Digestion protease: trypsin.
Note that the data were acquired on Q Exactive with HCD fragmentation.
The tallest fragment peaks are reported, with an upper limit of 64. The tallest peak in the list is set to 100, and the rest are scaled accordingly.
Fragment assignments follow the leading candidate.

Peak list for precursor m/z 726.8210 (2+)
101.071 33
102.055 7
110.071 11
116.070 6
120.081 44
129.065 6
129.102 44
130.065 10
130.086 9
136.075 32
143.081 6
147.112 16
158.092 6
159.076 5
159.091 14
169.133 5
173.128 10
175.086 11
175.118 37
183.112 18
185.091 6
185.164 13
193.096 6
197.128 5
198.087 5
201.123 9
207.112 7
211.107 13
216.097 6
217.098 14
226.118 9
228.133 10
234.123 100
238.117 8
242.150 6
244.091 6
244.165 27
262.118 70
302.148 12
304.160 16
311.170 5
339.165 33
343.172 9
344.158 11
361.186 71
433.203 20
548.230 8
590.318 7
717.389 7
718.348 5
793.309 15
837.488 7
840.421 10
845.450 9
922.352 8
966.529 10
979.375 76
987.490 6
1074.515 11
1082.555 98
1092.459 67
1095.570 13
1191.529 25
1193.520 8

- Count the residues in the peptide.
  Length: 12 residues.

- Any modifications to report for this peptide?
  The answer is no.

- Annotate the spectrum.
    175.118 y1
  304.160 y2
  433.203 y3
  548.230 y4
  793.309 y6
  922.352 y7
  979.375 y8
  1092.459 y9
  1191.529 y10
  262.118 b2
  361.186 b3
  158.092 y1-NH3
  343.172 b3-H2O
  344.158 b3-NH3
  234.123 a2
  216.097 internal EN-CO
  244.091 internal EN
  102.055 Imm-E
  120.081 Imm-F

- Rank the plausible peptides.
  * NFVIGENMDEER (confidence 0.90)